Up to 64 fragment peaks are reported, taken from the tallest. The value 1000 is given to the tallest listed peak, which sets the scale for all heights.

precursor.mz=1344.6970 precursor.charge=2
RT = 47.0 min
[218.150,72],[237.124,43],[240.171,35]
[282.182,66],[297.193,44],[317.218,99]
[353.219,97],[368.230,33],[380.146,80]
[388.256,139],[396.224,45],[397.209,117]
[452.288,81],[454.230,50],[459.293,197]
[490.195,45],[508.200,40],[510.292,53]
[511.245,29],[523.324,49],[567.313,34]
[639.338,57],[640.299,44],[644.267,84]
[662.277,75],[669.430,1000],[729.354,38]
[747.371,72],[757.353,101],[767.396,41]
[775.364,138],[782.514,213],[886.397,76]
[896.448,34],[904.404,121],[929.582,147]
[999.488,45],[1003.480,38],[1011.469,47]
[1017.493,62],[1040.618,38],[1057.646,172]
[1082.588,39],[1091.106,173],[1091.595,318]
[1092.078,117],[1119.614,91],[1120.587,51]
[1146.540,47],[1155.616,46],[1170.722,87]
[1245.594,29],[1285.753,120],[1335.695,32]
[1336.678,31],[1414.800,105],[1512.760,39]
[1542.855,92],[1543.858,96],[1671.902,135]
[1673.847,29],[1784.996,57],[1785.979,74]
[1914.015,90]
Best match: TYDAGPGIEIEQEDIQFLPIAAVAK
Est. probability: 0.99
Chemical formula: C122H190N28O40; Calculated monoisotopic mass: 2687.3694 Da; Error: +3.7 ppm; Matched intensity: 79%; Bond coverage: 19 of 24; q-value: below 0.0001; Protein's organism: Cellulophaga lytica
Interpreted peaks: 218.150 is y2, 317.218 is y3, 388.256 is y4, 459.293 is y5, 669.430 is y7, 782.514 is y8, 929.582 is y9, 1057.646 is y10, 1170.722 is y11, 1285.753 is y12, 1414.800 is y13, 1542.855 is y14, 1671.902 is y15, 1784.996 is y16, 1914.015 is y17, 1091.106 is y20^2+, 1119.614 is y21^2+, 380.146 is b3, 508.200 is b5, 662.277 is b7, 775.364 is b8, 904.404 is b9, 1017.493 is b10, 1146.540 is b11, 1040.618 is y10-NH3, 1082.588 is y20-NH3^2+, 490.195 is b5-H2O, 644.267 is b7-H2O, 757.353 is b8-H2O, 886.397 is b9-H2O, 999.488 is b10-H2O, 237.124 is a2, 747.371 is a8, 1335.695 is parent-H2O^2+, 282.182 is int(PIA), 353.219 is int(PIAA), 397.209 is int(PGIE), 452.288 is int(PIAAV), 510.292 is int(PGIEI), 523.324 is int(PIAAVA), 639.338 is int(PGIEIE), 1543.858 is y14 M+1

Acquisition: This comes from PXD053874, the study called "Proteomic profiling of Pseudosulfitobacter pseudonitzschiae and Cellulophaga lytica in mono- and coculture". Organisms in this study: Cellulophaga lytica and Pseudosulfitobacter pseudonitzschiae. Sample details: material: cells from agar colonies; medium: RMAR agar (1.2% agar). Enzymatic digestion was performed using trypsin. Acquired on Orbitrap Exploris 480 with HCD.